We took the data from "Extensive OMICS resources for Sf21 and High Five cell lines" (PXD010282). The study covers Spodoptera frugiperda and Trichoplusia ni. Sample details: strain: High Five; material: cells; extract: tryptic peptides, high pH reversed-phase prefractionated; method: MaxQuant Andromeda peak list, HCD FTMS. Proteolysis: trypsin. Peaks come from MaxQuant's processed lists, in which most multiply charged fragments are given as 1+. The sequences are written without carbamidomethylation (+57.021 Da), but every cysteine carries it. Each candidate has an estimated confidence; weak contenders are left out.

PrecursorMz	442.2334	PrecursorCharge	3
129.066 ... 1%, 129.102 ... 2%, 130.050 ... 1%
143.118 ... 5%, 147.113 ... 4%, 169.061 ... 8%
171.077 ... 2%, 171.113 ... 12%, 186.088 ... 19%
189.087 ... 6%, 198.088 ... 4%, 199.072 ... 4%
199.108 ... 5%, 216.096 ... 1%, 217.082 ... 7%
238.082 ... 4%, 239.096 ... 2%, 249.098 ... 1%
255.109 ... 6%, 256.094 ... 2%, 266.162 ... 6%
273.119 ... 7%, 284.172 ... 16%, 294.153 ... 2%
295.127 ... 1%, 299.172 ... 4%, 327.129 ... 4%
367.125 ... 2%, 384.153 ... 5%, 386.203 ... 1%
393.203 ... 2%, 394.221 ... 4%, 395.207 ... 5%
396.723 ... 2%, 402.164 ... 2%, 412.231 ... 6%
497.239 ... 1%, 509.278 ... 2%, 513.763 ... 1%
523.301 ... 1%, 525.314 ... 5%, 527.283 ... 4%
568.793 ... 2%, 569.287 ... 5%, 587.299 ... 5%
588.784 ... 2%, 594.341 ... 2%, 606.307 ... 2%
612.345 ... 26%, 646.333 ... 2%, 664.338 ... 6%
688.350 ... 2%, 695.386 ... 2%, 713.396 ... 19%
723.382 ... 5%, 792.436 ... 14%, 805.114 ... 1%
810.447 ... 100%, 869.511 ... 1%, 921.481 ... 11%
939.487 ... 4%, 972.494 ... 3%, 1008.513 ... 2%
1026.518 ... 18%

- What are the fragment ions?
  * 810.447 = y7
* 612.345 = y5
* 713.396 = y6
* 186.088 = internal-GQ
* 1026.518 = y9
* 284.172 = y2
* 792.436 = y7-H2O
* 171.113 = b2
* 921.481 = y8-H2O
* 273.119 = internal-GQS
* 217.082 = internal-SE
* 255.109 = internal-GQS-H2O
* 189.087 = internal-TS
* 412.231 = y3
* 266.162 = y2-H2O
* 664.338 = internal-PTSLQH
* 525.314 = y4
* 199.108 = internal-PT
* 143.118 = a2
* 569.287 = y10-NH3++
* 395.207 = y3-NH3
* 527.283 = internal-PTSLQ
* 394.221 = y3-H2O
* 299.172 = b3
* 199.072 = internal-SE-H2O
* 198.088 = internal-QS-H2O
* 939.487 = y8
* 147.113 = y1
* 171.077 = internal-TS-H2O
* 1008.513 = y9-H2O
* 129.102 = y1-H2O
* 568.793 = y10-H2O++
* 402.164 = internal-GQSE
* 695.386 = y6-H2O
* 396.723 = y7-H2O++
* 594.341 = y5-H2O
* 606.307 = y11++
* 497.239 = b5-H2O
* 386.203 = b4
* 513.763 = y9++
* 216.096 = internal-QS

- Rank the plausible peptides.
  LGQSEPTSLQHK
Confidence: high, 99%

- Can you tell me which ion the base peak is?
  What appears at m/z 810.447 is y7, namely the last 7 residues (PTSLQHK), charge 1+.

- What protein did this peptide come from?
  transketolase (LOC113499721, A0A7E5W6G7, Trichoplusia ni), residues 184 to 195.